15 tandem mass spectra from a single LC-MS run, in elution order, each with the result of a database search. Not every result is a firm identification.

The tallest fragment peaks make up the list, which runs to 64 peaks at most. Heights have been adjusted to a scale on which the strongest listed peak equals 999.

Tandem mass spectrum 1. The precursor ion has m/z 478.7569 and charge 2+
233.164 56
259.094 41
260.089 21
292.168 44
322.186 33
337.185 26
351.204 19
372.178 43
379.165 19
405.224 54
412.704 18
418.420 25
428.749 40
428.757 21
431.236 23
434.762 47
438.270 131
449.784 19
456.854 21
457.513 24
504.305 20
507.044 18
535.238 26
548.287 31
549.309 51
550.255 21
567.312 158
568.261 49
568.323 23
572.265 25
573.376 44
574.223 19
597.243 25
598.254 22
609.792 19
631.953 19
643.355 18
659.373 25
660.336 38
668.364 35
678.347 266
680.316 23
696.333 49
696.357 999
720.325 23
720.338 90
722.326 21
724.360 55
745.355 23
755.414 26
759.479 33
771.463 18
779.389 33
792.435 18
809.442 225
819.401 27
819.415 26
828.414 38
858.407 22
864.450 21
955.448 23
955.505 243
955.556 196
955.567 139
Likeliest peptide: FIEEYKK
Chance of being right: 0.70
Annotation: 233.164 is a2, 259.094 is int. EE, 292.168 is int. YK, 372.178 is int. IEE, 405.224 is y6++, 438.270 is y3, 535.238 is int. IEEY, 549.309 is y4-H2O, 567.312 is y4, 678.347 is y5-H2O, 696.357 is y5, 809.442 is y6

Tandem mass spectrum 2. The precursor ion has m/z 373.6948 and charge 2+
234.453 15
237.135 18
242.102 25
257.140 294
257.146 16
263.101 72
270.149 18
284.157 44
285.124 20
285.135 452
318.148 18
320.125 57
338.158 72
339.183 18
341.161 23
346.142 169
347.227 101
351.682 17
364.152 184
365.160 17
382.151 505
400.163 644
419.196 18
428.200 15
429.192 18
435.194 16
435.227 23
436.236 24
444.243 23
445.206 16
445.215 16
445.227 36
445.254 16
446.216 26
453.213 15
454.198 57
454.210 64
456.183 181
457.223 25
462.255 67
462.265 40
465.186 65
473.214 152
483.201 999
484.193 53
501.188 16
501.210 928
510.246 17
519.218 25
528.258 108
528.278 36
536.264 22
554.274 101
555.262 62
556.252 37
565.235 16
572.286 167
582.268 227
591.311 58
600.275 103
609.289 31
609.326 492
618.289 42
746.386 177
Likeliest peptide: no reliable match

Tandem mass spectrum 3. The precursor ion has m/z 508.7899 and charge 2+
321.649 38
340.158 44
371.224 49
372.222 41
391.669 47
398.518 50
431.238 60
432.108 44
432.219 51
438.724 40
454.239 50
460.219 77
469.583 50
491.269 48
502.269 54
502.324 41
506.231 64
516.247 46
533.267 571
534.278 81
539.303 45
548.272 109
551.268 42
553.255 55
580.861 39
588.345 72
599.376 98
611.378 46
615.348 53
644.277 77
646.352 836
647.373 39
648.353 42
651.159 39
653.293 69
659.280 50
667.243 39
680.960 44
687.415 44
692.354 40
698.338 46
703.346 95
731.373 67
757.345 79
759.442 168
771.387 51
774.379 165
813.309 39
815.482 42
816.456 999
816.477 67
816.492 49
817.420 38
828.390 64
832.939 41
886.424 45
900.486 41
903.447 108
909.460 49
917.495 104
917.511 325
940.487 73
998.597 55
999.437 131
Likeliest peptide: unknown

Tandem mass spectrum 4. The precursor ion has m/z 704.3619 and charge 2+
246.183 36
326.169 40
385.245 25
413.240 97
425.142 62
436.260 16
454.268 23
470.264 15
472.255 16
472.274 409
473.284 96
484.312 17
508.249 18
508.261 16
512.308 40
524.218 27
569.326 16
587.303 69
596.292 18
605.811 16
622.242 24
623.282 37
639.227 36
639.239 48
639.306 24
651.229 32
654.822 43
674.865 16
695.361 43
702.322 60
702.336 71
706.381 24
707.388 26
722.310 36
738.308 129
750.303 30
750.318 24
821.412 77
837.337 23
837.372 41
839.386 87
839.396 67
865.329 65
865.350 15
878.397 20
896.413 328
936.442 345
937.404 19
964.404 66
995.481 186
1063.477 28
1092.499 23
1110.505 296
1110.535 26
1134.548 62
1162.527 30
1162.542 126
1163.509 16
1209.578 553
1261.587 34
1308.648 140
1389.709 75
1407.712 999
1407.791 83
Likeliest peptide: VVVDMQMDSKGAK
Chance of being right: 0.50
Annotation: 413.240 is b4, 473.284 is y5-NH3, 596.292 is y11-H2O++, 654.822 is y12++, 695.361 is precursor-H2O++, 995.481 is y9, 1092.499 is y10-H2O, 1110.505 is y10, 1209.578 is y11, 1261.587 is b12, 1308.648 is y12, 1407.712 is precursor

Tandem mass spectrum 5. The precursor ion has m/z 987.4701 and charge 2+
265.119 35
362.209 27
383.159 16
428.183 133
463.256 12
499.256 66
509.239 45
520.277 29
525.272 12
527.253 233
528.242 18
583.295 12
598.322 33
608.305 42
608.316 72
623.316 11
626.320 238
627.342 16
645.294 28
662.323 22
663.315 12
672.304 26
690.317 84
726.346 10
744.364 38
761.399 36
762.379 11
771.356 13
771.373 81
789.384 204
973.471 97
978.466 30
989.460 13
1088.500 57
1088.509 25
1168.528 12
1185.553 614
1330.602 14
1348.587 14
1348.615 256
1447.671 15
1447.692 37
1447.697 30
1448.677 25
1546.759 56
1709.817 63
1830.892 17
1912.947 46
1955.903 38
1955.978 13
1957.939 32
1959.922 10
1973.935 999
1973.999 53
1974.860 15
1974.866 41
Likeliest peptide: unidentified

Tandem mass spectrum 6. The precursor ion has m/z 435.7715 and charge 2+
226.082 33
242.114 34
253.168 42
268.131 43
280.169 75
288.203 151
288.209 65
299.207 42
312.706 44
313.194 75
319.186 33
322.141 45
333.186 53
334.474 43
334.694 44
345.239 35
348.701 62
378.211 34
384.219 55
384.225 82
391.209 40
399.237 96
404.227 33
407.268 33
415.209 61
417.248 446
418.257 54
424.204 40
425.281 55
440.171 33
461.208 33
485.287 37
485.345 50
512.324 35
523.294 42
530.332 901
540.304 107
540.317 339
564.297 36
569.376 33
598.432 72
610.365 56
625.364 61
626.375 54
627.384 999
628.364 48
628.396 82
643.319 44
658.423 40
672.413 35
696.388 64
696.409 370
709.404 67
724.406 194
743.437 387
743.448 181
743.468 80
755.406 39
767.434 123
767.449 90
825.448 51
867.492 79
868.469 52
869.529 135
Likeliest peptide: unknown

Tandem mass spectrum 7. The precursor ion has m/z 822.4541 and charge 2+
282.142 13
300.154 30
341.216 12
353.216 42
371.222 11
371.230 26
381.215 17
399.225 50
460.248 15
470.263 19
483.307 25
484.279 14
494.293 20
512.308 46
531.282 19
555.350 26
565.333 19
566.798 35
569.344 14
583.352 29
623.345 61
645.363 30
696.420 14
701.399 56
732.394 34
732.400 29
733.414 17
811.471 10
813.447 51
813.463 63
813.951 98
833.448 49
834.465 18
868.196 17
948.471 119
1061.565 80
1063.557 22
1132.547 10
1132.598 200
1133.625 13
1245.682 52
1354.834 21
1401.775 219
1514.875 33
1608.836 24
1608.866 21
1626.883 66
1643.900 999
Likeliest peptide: no reliable match

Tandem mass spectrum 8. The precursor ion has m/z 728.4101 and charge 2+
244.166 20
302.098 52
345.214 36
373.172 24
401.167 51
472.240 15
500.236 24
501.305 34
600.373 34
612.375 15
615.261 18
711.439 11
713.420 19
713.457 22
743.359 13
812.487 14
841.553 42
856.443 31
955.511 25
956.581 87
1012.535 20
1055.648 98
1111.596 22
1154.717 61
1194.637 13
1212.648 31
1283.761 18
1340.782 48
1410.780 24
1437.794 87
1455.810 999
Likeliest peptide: no confident match

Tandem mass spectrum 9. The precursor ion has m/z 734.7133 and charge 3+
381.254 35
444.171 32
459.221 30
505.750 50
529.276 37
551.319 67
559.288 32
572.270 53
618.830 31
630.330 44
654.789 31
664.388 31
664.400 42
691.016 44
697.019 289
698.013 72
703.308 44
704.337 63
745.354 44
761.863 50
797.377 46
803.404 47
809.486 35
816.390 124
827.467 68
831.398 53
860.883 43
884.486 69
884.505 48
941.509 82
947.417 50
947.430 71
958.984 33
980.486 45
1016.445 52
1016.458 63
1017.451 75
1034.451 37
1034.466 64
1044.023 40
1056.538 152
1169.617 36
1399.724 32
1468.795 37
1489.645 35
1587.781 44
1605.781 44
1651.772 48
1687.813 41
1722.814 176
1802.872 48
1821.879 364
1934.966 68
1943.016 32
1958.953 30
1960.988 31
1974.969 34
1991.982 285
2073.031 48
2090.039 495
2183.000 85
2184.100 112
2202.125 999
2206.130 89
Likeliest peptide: YFFVFGEGVKSGYLNYAIK
Chance of being right: 0.55
Annotation: 704.337 is b5, 884.486 is y7, 941.509 is y8, 947.430 is b8, 2202.125 is precursor

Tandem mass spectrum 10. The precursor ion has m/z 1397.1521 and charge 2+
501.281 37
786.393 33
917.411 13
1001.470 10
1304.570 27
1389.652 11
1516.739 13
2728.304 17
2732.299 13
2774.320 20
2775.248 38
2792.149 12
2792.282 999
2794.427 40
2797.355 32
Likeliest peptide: unassigned

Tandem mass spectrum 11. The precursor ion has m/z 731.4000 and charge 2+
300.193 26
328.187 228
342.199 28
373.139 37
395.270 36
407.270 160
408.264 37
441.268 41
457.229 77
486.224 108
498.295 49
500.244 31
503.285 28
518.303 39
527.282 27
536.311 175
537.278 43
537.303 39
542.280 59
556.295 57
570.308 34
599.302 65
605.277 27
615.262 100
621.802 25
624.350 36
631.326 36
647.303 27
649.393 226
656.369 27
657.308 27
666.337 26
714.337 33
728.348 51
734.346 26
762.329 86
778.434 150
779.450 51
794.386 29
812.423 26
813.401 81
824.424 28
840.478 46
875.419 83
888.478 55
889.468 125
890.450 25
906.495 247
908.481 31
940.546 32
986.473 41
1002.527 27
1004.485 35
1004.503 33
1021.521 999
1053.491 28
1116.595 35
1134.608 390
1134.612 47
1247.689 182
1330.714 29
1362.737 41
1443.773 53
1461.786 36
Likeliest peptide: no confident match

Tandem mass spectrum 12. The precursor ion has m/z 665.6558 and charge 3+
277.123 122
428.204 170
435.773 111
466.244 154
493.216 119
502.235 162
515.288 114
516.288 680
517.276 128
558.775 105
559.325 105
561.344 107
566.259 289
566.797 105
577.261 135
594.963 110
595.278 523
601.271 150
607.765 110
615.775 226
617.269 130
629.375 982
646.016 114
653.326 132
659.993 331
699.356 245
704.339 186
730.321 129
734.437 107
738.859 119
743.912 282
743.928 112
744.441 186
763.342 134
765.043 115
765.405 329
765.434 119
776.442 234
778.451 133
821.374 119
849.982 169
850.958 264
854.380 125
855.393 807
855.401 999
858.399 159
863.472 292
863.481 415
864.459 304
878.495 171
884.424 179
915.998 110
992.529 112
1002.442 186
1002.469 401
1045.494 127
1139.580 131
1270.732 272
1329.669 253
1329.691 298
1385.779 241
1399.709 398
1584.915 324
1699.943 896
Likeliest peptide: no reliable match
Some peaks fit a peptide that may have been co-isolated: THNLEPYFESFINNLR/3 at m/z 665.33, with 466.244 is b4, 516.288 is y4, 629.375 is y5, 776.442 is y6, 855.401 is b7, 863.472 is y7, 1002.469 is b8, 1139.580 is y9, 1399.709 is y11

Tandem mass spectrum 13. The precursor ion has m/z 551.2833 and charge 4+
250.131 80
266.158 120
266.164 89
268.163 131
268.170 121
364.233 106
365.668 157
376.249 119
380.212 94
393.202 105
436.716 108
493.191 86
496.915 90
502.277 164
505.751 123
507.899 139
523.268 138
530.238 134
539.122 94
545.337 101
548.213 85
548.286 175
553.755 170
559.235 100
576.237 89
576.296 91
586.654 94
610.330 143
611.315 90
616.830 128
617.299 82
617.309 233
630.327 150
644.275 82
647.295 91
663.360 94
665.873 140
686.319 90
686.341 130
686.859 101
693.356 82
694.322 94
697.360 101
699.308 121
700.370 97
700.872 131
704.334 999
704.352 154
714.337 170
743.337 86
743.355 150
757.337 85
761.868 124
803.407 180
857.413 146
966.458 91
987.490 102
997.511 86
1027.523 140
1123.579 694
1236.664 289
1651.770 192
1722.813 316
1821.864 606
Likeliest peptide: no peptide assigned

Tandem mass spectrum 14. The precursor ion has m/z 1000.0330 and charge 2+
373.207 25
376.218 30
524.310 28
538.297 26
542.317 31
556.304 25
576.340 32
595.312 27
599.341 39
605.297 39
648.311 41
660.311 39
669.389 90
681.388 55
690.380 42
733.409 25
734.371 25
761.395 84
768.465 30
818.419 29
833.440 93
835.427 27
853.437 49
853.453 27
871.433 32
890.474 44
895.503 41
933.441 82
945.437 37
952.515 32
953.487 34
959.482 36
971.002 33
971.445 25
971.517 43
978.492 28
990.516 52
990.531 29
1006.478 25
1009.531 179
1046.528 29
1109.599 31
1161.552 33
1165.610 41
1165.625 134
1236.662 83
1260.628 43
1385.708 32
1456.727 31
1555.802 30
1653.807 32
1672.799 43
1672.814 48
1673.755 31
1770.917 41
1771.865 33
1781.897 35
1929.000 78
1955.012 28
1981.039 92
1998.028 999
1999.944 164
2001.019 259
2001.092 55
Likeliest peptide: unknown
Some peaks fit a peptide that may have been co-isolated: LLVSEGYAGVGVYNLSTGAK/2 at m/z 999.53, with 376.218 is y4, 542.317 is b5, 599.341 is b6, 690.380 is y7, 833.440 is b8, 853.437 is y8, 952.515 is y9, 1009.531 is y10, 1165.625 is y12, 1236.662 is y13, 1672.814 is y17

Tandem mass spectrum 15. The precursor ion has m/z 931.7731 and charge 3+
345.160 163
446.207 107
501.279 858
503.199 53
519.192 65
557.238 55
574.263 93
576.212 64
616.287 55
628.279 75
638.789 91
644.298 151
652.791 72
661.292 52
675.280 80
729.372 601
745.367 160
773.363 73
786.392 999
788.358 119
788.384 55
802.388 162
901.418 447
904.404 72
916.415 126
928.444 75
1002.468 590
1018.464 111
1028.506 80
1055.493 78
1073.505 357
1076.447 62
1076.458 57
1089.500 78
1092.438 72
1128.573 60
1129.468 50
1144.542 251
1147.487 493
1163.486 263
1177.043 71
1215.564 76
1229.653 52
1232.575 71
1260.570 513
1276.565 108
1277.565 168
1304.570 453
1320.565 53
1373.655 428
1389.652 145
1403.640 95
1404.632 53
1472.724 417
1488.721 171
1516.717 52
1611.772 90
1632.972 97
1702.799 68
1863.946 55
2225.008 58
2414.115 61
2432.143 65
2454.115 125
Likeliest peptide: unidentified
Some peaks fit a peptide that may have been co-isolated: NMVTGAAQM(ox)DGAILVC(cam)AATDGPMPQTR/3 at m/z 931.44, with 345.160 is b3, 446.207 is b4, 501.279 is y4, 574.263 is b6, 729.372 is y6, 773.363 is b8, 786.392 is y7, 901.418 is y8, 1002.468 is y9, 1073.505 is y10, 1092.438 is b11, 1144.542 is y11, 1163.486 is b12, 1276.565 is b13, 1304.570 is y12, 1389.652 is b14, 1403.640 is y13, 1488.721 is b15, 1516.717 is y14

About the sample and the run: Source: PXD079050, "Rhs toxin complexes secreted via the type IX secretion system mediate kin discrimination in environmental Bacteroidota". Species sampled: Chryseobacterium nematophagum. Experimental condition: material: culture supernatant (secreted proteins); time: overnight culture; extract: TCA precipitation. Digestion enzyme: trypsin. Instrument for these spectra: timsTOF HT.